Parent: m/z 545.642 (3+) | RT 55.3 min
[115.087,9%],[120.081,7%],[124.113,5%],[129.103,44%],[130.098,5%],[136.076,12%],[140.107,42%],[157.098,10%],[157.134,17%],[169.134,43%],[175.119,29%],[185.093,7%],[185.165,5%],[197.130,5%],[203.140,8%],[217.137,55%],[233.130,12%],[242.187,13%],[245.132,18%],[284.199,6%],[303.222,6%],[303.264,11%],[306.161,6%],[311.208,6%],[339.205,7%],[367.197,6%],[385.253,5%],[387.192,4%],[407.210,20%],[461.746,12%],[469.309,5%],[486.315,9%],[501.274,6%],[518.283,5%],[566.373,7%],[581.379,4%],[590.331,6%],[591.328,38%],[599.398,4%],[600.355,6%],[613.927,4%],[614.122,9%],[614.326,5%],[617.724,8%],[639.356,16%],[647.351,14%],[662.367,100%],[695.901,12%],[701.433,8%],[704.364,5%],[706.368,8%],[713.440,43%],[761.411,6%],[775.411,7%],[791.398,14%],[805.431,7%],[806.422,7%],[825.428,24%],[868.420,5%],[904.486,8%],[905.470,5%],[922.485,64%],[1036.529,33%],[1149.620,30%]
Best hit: IMLKLNPYAK[+56.0262]TMR
Posterior probability: 90%
Formula: C74H127N19O18S2
Calculated monoisotopic mass: 1633.9048 Da
Backbone bonds with an ion: 12 of 12
Protein: Large ribosomal subunit protein uL4 (RPL4, P36578)
Residues: 324-336
Fragment assignments:
[115.087,9%] ?,[120.081,7%] ?,[124.113,5%] ?,[129.103,44%] ?,[130.098,5%] ?,[136.076,12%] imm(Y),[140.107,42%] ?,[157.098,10%] ?,[157.134,17%] ?,[169.134,43%] ?,[175.119,29%] y1,[185.093,7%] ?,[185.165,5%] ?,[197.130,5%] ?,[203.140,8%] ?,[217.137,55%] a2,[233.130,12%] ?,[242.187,13%] internal LK,[245.132,18%] b2,[284.199,6%] ?,[303.222,6%] ?,[303.264,11%] ?,[306.161,6%] y2,[311.208,6%] ?,[339.205,7%] ?,[367.197,6%] ?,[385.253,5%] ?,[387.192,4%] ?,[407.210,20%] y3,[461.746,12%] y7^2,[469.309,5%] ?,[486.315,9%] b4,[501.274,6%] ?,[518.283,5%] ?,[566.373,7%] ?,[581.379,4%] b5-H2O,[590.331,6%] ?,[591.328,38%] y4,[599.398,4%] b5,[600.355,6%] ?,[613.927,4%] ?,[614.122,9%] ?,[614.326,5%] ?,[617.724,8%] ?,[639.356,16%] y10^2,[647.351,14%] ?,[662.367,100%] y5,[695.901,12%] y11^2,[701.433,8%] ?,[704.364,5%] ?,[706.368,8%] ?,[713.440,43%] b6,[761.411,6%] y12^2,[775.411,7%] ?,[791.398,14%] ?,[805.431,7%] ?,[806.422,7%] ?,[825.428,24%] y6,[868.420,5%] ?,[904.486,8%] y7-H2O,[905.470,5%] y7-NH3,[922.485,64%] y7,[1036.529,33%] y8,[1149.620,30%] y9

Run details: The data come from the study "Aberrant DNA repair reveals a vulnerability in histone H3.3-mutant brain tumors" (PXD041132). Species of origin: Homo sapiens. The digestion used trypsin. Instrument and fragmentation method: Q Exactive HF, HCD.